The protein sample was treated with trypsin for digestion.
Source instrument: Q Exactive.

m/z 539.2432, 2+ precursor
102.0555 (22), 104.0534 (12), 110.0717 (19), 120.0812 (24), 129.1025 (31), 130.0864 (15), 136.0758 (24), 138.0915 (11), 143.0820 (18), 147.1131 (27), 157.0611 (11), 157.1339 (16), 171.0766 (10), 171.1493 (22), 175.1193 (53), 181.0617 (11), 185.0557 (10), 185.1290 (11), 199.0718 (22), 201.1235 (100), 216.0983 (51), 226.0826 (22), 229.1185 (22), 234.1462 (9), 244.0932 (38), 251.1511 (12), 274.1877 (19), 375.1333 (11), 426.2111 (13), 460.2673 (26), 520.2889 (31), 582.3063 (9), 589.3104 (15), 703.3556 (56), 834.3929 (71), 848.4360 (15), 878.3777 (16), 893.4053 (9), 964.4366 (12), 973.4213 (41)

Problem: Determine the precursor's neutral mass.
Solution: The calculation (m/z − 1.00728) × 2 returns 1076.472 Da.

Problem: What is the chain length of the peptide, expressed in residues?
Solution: Length: 8 residues.

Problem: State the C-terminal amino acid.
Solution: Arginine, i.e. R.

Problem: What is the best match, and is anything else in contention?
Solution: NEMNEWVR
Confidence: very strong, 99%

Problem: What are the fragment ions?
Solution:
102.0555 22 Imm-E
104.0534 12 Imm-M
110.0717 19 ?
120.0812 24 ?
129.1025 31 ?
130.0864 15 ?
136.0758 24 ?
138.0915 11 ?
143.0820 18 ?
147.1131 27 ?
157.0611 11 ?
157.1339 16 ?
171.0766 10 ?
171.1493 22 ?
175.1193 53 y1
181.0617 11 ?
185.0557 10 ?
185.1290 11 ?
199.0718 22 ?
201.1235 100 ?
216.0983 51 a2
226.0826 22 b2-H2O
229.1185 22 ?
234.1462 9 ?
244.0932 38 b2
251.1511 12 ?
274.1877 19 y2
375.1333 11 b3
426.2111 13 ?
460.2673 26 y3
520.2889 31 ?
582.3063 9 ?
589.3104 15 y4
703.3556 56 y5
834.3929 71 y6
848.4360 15 ?
878.3777 16 ?
893.4053 9 ?
964.4366 12 ?
973.4213 41 ?

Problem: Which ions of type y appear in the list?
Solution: y1, y2, y3, y4, y5 and y6.

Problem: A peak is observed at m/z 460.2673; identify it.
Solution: For m/z 460.2673, the assignment is y3: the last 3 residues (WVR), charge 1+.

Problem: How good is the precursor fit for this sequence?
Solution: Against the calculated m/z of 539.2427, the error is +0.9 ppm.